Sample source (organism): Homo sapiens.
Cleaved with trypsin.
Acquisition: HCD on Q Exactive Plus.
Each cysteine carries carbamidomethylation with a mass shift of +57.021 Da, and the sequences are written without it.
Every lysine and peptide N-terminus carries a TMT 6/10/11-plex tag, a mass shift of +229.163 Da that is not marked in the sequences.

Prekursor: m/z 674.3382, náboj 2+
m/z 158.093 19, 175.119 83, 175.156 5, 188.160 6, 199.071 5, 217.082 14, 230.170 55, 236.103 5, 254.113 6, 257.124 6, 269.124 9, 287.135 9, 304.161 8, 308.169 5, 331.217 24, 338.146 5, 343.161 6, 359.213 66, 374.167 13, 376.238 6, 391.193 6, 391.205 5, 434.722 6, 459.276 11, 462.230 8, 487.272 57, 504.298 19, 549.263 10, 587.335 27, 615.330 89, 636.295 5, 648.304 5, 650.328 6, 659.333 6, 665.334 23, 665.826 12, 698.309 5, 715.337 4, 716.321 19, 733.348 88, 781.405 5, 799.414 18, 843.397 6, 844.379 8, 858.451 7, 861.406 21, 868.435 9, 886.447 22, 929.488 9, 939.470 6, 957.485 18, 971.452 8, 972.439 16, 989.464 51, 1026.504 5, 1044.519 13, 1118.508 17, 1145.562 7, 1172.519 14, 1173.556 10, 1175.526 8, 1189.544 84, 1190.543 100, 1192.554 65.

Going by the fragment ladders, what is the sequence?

The precursor appears at m/z 674.3382 with charge 2+; its neutral mass is 1346.662 Da.

Series: y; read from: C-terminus; start: water plus a proton (19.018):
y1 175.119: +156.101 = R
y2 304.161: +129.042 = E
y3 391.193: +87.032 = S
y4 462.230: +71.037 = A
y5 549.263: +87.033 = S
y6 636.295: +87.032 = S
y7 733.348: +97.053 = P
y8 861.406: +128.058 = Q
y9 989.464: +128.058 = Q
The whole peptide (MH+) lies 358.21 above the last y ion, matching E with the terminal +229.16

Reading the b ions from the N-terminus, with a proton (1.007) as the start:
b1 359.213: +358.206 = E with the terminal +229.16
b2 487.272: +128.059 = Q
b3 615.330: +128.058 = Q
b5 799.414: +184.084 = maybe P + S; order not shown
b6 886.447: +87.033 = S
b7 957.485: +71.038 = A
b8 1044.519: +87.034 = S
b9 1173.556: +129.037 = E
Remainder from the last b ion to MH+ minus water: 156.10 = R

The peptide EQQPSSASER is the match, with a theoretical mass of 1346.663 Da.

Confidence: 0.99
Explained peaks: [(158.093, "y1-NH3+"), (175.119, "y1+"), (199.071, "internal SE-H2O"), (217.082, "internal SE"), (230.170, "tag ion"), (257.124, "internal QQ"), (287.135, "y2-NH3+"), (304.161, "y2+"), (331.217, "a1+"), (343.161, "internal PSSA"), (359.213, "b1+"), (374.167, "y3-NH3+"), (391.193, "y3+"), (459.276, "a2+"), (462.230, "y4+"), (487.272, "b2+"), (549.263, "y5+"), (587.335, "a3+"), (615.330, "b3+"), (636.295, "y6+"), (665.334, "parent-H2O++"), (665.826, "parent-NH3++"), (715.337, "y7-H2O+"), (716.321, "y7-NH3+"), (733.348, "y7+"), (781.405, "b5-H2O+"), (799.414, "b5+"), (843.397, "y8-H2O+"), (844.379, "y8-NH3+"), (858.451, "a6+"), (861.406, "y8+"), (868.435, "b6-H2O+"), (886.447, "b6+"), (929.488, "a7+"), (939.470, "b7-H2O+"), (957.485, "b7+"), (971.452, "y9-H2O+"), (972.439, "y9-NH3+"), (989.464, "y9+"), (1026.504, "b8-H2O+"), (1044.519, "b8+"), (1145.562, "a9+"), (1173.556, "b9+")]